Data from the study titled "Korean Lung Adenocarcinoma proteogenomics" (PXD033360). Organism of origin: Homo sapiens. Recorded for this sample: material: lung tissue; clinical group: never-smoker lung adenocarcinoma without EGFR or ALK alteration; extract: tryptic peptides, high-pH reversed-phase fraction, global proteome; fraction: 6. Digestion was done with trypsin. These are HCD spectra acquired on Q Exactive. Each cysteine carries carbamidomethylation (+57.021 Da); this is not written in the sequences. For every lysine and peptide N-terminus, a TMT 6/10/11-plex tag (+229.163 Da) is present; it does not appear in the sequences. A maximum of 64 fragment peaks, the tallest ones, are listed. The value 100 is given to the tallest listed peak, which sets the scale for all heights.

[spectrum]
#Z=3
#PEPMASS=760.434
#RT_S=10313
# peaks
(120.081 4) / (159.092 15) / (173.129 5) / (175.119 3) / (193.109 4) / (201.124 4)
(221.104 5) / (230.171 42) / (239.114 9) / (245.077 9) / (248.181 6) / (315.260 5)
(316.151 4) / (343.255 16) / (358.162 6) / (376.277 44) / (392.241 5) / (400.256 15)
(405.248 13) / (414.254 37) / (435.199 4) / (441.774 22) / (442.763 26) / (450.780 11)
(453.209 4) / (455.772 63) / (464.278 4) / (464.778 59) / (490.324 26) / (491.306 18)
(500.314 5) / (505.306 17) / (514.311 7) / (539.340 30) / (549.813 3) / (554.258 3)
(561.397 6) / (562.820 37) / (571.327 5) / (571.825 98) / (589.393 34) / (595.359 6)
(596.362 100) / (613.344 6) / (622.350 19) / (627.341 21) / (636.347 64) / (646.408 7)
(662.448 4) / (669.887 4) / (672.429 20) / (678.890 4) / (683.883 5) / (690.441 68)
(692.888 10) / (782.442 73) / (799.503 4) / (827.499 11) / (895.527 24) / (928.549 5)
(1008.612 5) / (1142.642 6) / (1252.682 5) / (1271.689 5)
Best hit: LFVTHTVDELLWGYK
Conf.: 99%
PTMs: only the fixed ones | Molecular formula: C104[13C]8H169N21[15N]2O27 | Calculated monoisotopic mass: 2278.2767 Da | Cleavages seen: 14 of 14 | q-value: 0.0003 | Protein: Lysosome membrane protein 2 (SCARB2, Q14108)
Ion assignments: y1 +K (376.277), y2 +Y (539.340), y3 +G (596.362), y4 +W (782.442), y5 +L (895.527), y6 +L (1008.612), y8 +DE (1252.682), b1 +L (343.255), b2 +F (490.324), b3 +V (589.393), b4 +T (690.441), b5 +H (827.499), b5^2 (414.254), b6 +T (928.549), b6^2 (464.778), b7^2 +V (514.311), b8 +D (1142.642), b8^2 (571.825), b9 +E (1271.689), b9^2 (636.347), b10^2 +L (692.888), b4-H2O (672.429), b5-H2O^2 (405.248), b6-H2O^2 (455.772), b7-H2O^2 (505.306), b8-H2O^2 (562.820), b9-H2O^2 (627.341), b10-H2O^2 (683.883), a1 (315.260), a3 (561.397), a4 (662.448), a5 (799.503), internal-VT-CO (173.129), internal-VT (201.124), internal-TH-H2O (221.104), internal-TH (239.114), internal-DE (245.077), internal-TVD (316.151), internal-DEL (358.162), internal-HTVD (453.209), imm F (120.081), imm W (159.092), tag ion (230.171)